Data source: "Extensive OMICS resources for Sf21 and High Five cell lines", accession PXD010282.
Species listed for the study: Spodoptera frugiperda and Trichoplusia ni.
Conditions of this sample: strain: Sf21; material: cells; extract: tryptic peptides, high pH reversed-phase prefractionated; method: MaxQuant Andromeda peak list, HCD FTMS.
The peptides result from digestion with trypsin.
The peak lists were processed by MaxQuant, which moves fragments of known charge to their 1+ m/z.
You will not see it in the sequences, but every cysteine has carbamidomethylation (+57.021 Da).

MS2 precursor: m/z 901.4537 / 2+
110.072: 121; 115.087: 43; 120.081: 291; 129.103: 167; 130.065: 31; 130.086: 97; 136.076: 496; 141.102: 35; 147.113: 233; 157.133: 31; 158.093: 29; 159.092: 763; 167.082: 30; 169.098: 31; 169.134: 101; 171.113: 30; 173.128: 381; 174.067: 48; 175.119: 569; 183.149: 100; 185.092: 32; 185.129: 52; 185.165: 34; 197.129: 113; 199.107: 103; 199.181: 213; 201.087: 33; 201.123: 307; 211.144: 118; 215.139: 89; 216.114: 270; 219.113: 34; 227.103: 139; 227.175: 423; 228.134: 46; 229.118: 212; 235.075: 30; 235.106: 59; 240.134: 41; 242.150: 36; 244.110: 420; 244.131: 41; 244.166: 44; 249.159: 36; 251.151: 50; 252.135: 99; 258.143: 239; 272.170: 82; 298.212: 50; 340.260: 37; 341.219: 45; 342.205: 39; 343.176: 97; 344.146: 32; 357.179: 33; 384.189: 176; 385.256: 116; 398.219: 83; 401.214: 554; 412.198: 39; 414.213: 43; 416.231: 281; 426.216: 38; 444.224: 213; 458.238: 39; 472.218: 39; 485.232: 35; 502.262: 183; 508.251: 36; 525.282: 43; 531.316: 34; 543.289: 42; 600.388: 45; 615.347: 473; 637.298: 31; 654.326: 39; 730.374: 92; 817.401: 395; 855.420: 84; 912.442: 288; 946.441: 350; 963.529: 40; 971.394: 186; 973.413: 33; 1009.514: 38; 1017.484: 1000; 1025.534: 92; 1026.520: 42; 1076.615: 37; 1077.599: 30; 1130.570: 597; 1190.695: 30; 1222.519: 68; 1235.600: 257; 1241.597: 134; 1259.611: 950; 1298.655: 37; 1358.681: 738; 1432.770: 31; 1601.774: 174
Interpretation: SLGWVEIAESDLTPER
Posterior probability: 99%
Molecular formula: C79H124N20O28; Monoisotopic mass: 1800.8894 Da; Share of listed intensity explained: 67%; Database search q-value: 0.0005; Measured neutral mass: 1800.893 Da; Order not shown by the fragments: S1-L2, P14-E15
Peak assignments:
m/z 175.12: y1 +R
m/z 401.21: y3 +PE
m/z 502.26: y4 +T
m/z 615.35: y5 +L
m/z 730.37: y6 +D
m/z 817.40: y7 +S
m/z 946.44: y8 +E
m/z 1017.48: y9 +A
m/z 1130.57: y10 +I
m/z 1259.61: y11 +E
m/z 1358.68: y12 +V
m/z 1601.77: y14 +GW
m/z 201.12: b2 +SL
m/z 258.14: b3 +G
m/z 444.22: b4 +W
m/z 543.29: b5 +V
m/z 158.09: y1-NH3
m/z 384.19: y3-NH3
m/z 485.23: y4-NH3
m/z 1241.60: y11-H2O
m/z 240.13: b3-H2O
m/z 426.22: b4-H2O
m/z 525.28: b5-H2O
m/z 654.33: b6-H2O
m/z 173.13: a2
m/z 416.23: a4
m/z 157.13: int(IA-CO)
m/z 171.11: int(LG)
m/z 185.13: int(IA)
m/z 197.13: int(LT-H2O)
m/z 199.11: int(TP)
m/z 201.09: int(AE)
m/z 215.14: int(LT)
m/z 216.11: int(GW-CO)
m/z 227.10: int(PE)
m/z 229.12: int(VE)
m/z 244.11: int(GW)
m/z 342.21: int(VEI)
m/z 343.18: int(GWV)
m/z 472.22: int(GWVE)
m/z 159.09: W immonium